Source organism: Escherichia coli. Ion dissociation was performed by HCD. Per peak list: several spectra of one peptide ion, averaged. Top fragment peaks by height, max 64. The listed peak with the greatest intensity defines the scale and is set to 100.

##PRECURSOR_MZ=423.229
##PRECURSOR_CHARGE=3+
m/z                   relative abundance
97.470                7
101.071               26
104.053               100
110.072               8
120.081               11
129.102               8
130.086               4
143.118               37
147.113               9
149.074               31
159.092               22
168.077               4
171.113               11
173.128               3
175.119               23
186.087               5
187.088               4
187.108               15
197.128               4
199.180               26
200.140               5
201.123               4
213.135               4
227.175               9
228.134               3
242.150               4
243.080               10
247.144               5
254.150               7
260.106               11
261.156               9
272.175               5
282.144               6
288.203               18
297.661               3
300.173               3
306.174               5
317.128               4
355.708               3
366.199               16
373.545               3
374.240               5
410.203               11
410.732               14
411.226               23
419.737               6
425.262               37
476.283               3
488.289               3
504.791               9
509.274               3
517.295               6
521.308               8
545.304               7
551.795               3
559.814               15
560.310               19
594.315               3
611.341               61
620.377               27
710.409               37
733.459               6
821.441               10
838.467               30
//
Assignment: MQGIQVWHLR [confident, 99%]
PTMs: none
Chemical formula: C57H90N18O13S
Cleavages seen: 8 of 9
Source protein: Outer membrane protein Slp (slp, P37194)
Residues: 138-147
Species: Escherichia coli
Order not fixed by the main ion series: M1-Q2
Peak annotations: 175.119 (y1), 288.203 (y2), 425.262 (y3), 213.135 (y3^2), 611.341 (y4), 306.174 (y4^2), 710.409 (y5), 355.708 (y5^2), 838.467 (y6), 419.737 (y6^2), 476.283 (y7^2), 504.791 (y8^2), 260.106 (b2), 317.128 (b3), 594.315 (y4-17), 297.661 (y4-17^2), 821.441 (y6-17), 411.226 (y6-17^2), 560.310 (y9-17^2), 243.080 (b2-17), 143.118 (internal GI-28), 171.113 (internal GI), 186.087 (internal QG), 200.140 (internal QV-28), 228.134 (internal QV), 242.150 (internal IQ), 101.071 (Imm-Q), 104.053 (Imm-M), 110.072 (Imm-H), 159.092 (Imm-W)